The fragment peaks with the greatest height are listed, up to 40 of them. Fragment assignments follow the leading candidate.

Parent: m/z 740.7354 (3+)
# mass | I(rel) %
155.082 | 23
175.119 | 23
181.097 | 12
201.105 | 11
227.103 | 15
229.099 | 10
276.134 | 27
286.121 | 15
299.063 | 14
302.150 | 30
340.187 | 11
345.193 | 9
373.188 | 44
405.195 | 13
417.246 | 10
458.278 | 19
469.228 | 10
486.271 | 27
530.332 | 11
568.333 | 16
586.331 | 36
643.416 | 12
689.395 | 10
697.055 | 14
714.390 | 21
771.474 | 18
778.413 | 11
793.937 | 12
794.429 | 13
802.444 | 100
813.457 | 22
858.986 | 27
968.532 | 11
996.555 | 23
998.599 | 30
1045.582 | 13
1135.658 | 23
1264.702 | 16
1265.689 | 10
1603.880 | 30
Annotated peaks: {"175.119": "y1 +R", "417.246": "y3 +IE", "530.332": "y4 +L", "643.416": "y5 +L", "771.474": "y6 +Q", "998.599": "y8 +NL", "1135.658": "y9 +H", "568.333": "y9^2+", "1264.702": "y10 +E", "689.395": "y11^2+ +L", "1603.880": "y13 +PE", "802.444": "y13^2+", "858.986": "y14^2+ +L", "996.555": "y17^2+ +GFA", "697.055": "y18^3+ +P", "229.099": "b2 +MP", "286.121": "b3 +G", "793.937": "y13-17^2+", "201.105": "a2", "155.082": "internal-PG", "227.103": "internal-PE", "276.134": "internal-GFA", "302.150": "internal-PGF", "340.187": "internal-LPE", "373.188": "internal-PGFA", "469.228": "internal-PELE", "486.271": "internal-PGFAL"}
Best candidate: MPGFALPELEHNLQLLIER
Confidence: 0.99
Competing matches: n/a
Formula: C101H162N26O28S
Calculated mass: 2219.1773 Da
Bonds covered: 14 of 18
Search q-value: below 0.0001
Protein match: Tuftelin-interacting protein 11 (Tfip11, Q9ERA6)
Protein's organism: Mus musculus

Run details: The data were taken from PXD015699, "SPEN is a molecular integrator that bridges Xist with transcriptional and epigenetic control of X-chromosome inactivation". Species: Mus musculus. Experimental condition: material: nuclear extract; extract: GFP-trap immunoprecipitate. The protein sample was treated with trypsin for digestion. Setup: Q Exactive HF-X, HCD.